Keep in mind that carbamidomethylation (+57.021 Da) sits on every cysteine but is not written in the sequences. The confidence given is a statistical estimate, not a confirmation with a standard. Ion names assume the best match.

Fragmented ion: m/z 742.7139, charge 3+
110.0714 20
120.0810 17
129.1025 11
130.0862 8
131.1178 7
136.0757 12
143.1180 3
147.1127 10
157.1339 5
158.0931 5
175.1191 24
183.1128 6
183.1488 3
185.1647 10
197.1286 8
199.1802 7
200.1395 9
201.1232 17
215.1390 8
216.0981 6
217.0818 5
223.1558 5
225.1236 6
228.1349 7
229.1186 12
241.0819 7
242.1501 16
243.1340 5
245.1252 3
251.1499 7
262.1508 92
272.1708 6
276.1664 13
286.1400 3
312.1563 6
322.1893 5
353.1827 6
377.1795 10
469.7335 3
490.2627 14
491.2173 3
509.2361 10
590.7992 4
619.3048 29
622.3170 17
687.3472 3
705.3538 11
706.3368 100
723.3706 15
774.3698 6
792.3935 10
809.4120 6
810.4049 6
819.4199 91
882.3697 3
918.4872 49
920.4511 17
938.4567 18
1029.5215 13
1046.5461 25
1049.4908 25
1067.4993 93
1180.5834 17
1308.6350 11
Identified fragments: imm. H (110.0714); y1-NH3 (158.0931); y1 (175.1191); int LS-H2O (183.1128); int LT-H2O (197.1286); int QV-CO (200.1395); int LS (201.1232); int LT (215.1390); int SQ (216.0981); int SE (217.0818); int LH-CO (223.1558); int EL-H2O (225.1236); int QV (228.1349); int LD (229.1186); b2-H2O (241.0819); int LQ (242.1501); int EL (243.1340); y2-NH3 (245.1252); int LH (251.1499); y2 (262.1508); b6-H2O++ (353.1827); y3 (377.1795); b8++ (469.7335); y4 (490.2627); b4 (509.2361); b10++ (590.7992); y5 (619.3048); b5 (622.3170); b6-H2O (705.3538); y6 (706.3368); b6 (723.3706); b7-H2O (792.3935); b7 (810.4049); y7 (819.4199); y8 (918.4872); b8-H2O (920.4511); b8 (938.4567); y9-NH3 (1029.5215); y9 (1046.5461); b9-H2O (1049.4908); b9 (1067.4993); b10 (1180.5834); b11 (1308.6350)
Best match: EELHLTSQELQVLSELDSR (prob. 99%)
PTMs: none
Elemental formula: C94H156N26O36
Mass error: +1.0 ppm
Share of listed intensity explained: 85%
Bonds covered: 15 of 18
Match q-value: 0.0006
Order not fixed by the main ion series: E1-H4

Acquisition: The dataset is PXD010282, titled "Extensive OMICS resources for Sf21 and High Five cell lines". The study's record names Spodoptera frugiperda and Trichoplusia ni. The sample: strain: Sf21; material: cells; extract: tryptic peptides, high pH reversed-phase prefractionated; method: MaxQuant Andromeda peak list, HCD FTMS. Digested with trypsin. The peak lists were processed by MaxQuant, which moves fragments of known charge to their 1+ m/z.